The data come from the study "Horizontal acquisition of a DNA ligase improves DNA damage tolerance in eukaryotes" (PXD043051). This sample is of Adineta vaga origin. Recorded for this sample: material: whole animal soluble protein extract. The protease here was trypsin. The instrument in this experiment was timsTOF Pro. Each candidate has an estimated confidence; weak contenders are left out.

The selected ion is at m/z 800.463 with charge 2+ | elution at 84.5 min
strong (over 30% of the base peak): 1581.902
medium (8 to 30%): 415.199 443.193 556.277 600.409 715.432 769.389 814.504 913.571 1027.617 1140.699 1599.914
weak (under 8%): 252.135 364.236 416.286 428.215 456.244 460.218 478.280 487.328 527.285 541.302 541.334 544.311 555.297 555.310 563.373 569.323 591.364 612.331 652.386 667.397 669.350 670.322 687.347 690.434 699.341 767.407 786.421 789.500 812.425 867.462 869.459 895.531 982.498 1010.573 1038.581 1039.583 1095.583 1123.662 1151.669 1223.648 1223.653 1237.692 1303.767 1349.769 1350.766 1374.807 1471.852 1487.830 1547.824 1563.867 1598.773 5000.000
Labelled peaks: {"y(4)": 416.286, "int(NVVD)": 428.215, "b(4)-NH3": 443.193, "b(4)": 460.218, "y(5)": 487.328, "b(5)-H2O": 555.297, "b(5)-NH3": 556.277, "y(6)": 600.409, "y(12)(2+)": 652.386, "b(6)-NH3": 670.322, "b(6)": 687.347, "y(7)": 715.432, "b(7)-NH3": 769.389, "b(7)": 786.421, "y(8)": 814.504, "b(8)-H2O": 867.462, "y(9)": 913.571, "b(9)-H2O": 982.498, "y(10)": 1027.617, "b(10)-H2O": 1095.583, "y(11)-NH3": 1123.662, "y(11)": 1140.699, "b(12)-H2O": 1223.648, "y(12)": 1303.767, "y(13)": 1374.807, "y(14)": 1471.852, "precursor": 1599.914}
Rank 1: QPAYLNVVDIAGLVK
Confidence: confident, 99%
Other contenders: none close
Monoisotopic mass: 1598.9032 Da; Matched intensity: 52%; Backbone bonds with an ion: 11 of 14